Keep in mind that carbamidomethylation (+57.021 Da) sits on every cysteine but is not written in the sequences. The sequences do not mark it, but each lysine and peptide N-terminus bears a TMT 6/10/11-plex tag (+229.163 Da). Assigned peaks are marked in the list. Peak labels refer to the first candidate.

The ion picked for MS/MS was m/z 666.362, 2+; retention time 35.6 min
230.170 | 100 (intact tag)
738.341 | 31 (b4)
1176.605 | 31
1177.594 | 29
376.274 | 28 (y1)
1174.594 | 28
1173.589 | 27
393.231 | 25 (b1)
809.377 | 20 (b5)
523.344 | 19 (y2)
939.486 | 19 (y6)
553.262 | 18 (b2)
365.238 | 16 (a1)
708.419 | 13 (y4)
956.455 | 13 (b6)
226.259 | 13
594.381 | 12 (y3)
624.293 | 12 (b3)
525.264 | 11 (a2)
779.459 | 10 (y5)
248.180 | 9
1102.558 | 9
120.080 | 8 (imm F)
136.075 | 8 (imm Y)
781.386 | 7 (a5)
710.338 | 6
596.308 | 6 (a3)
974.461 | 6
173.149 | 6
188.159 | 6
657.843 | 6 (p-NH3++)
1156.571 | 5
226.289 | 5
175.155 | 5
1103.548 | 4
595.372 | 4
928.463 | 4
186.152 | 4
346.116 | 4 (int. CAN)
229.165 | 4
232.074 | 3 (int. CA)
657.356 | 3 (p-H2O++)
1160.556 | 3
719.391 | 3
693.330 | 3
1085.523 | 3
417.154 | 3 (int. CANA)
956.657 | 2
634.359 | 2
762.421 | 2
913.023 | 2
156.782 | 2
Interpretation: YCANAFK
Estimated confidence: firm
Theoretical neutral mass: 1330.7109 Da | Intensity explained: 64% | Backbone bonds with an ion: 6 of 6 | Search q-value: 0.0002 | Residues the ladder does not order: none

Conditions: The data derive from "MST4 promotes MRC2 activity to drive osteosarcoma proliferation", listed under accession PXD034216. The biological source of the sample is Homo sapiens. Experimental condition: strain: SaOS-2; material: osteosarcoma cells; tmt mix: MST4 overexpression and empty vector control, three replicates each. Proteolysis: trypsin. MS instrument: Orbitrap Fusion | fragmentation: HCD.